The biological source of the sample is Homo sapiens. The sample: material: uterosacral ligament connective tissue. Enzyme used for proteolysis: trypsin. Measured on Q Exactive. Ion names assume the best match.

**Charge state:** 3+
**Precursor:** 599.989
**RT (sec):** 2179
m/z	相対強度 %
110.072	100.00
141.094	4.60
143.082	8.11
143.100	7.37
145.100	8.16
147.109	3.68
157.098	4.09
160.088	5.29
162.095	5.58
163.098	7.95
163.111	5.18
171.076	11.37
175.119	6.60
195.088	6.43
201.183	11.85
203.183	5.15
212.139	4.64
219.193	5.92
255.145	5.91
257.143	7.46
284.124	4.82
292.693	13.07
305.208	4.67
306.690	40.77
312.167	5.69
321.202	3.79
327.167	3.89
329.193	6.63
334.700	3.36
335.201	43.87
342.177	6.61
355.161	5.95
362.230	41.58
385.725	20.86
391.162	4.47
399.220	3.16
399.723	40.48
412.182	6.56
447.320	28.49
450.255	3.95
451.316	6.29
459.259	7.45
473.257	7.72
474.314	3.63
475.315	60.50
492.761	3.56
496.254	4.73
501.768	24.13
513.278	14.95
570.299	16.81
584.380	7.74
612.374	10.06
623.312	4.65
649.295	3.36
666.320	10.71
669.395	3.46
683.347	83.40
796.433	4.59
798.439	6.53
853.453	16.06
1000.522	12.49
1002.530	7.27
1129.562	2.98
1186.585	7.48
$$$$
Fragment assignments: imm(H) = 110.072, internal P[Oxidation]G-CO = 143.082, internal P[Oxidation]G = 171.076, y1 = 175.119, internal HG = 195.088, y2-NH3 = 255.145, y5^2+ = 257.143, internal P[Oxidation]GP[Oxidation] = 284.124, b3^2+ = 306.690, y3-NH3 = 312.167, y3 = 329.193, b4^2+ = 335.201, y7^2+ = 342.177, internal P[Oxidation]GP[Oxidation]A = 355.161, b1 = 362.230, internal GEFG = 391.162, b5^2+ = 399.723, internal P[Oxidation]GP[Oxidation]AG = 412.182, a2 = 447.320, b6^2+ = 473.257, b2 = 475.315, b7-H2O^2+ = 492.761, y5-NH3 = 496.254, b7^2+ = 501.768, y5 = 513.278, y6 = 570.299, a3 = 584.380, b3 = 612.374, y7-NH3 = 666.320, b4 = 669.395, y7 = 683.347, y8 = 796.433, b5 = 798.439, y9 = 853.453, y10 = 1000.522, b7 = 1002.530, y11 = 1129.562, y12 = 1186.585
Best match: [iTRAQ8plex]-GLHGEFGLP[Oxidation]GP[Oxidation]AGPR - 75%